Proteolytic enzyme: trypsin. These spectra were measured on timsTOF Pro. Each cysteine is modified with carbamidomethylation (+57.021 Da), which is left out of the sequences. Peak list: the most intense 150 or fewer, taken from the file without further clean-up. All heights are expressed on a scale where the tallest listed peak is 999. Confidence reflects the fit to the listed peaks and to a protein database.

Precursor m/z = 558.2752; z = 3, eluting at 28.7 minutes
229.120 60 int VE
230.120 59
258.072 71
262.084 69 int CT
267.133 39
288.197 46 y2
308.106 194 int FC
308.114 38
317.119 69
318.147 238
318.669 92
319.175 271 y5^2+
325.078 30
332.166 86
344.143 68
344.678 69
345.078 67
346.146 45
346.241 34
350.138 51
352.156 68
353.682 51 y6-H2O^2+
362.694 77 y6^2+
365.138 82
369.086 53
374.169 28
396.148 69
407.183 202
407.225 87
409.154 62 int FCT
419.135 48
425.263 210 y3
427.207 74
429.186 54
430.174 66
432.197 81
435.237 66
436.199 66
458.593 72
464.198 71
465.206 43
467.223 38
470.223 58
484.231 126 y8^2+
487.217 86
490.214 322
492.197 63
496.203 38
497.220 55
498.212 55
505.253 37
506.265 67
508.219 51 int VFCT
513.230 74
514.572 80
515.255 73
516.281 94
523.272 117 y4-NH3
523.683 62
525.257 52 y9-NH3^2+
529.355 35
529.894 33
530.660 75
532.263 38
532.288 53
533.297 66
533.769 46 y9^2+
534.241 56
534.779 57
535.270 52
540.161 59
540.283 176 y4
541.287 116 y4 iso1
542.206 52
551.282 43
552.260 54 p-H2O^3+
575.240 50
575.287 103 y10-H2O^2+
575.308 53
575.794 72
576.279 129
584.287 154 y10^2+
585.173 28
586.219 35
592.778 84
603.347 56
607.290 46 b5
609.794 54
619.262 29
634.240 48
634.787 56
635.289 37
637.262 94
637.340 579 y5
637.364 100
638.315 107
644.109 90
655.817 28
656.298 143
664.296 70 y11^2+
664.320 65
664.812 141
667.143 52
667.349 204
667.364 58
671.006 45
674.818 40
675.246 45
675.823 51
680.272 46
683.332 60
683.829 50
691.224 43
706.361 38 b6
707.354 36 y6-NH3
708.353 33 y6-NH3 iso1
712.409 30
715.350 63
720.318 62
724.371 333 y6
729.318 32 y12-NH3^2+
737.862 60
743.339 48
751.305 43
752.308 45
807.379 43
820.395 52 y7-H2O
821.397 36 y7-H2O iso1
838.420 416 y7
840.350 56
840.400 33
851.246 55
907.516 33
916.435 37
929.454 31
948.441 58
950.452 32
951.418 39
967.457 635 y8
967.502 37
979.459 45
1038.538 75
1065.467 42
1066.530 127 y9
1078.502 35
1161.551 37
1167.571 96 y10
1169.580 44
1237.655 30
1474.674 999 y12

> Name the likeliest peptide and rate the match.
VVFCTVENSPDHIR
Confidence: confident

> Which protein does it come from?
Chemotaxis receiver domain protein CheYIV (CCNA_03585, A0A0H3CFC3), residues 82 to 95.

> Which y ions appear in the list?
y2, y3, y4, y5, y6, y7, y8, y9, y10, y11 and y12.

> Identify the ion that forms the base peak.
m/z 1474.674, ion y12, the last 12 residues (FCTVENSPDHIR), charge 1+.

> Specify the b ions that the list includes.
b5 and b6.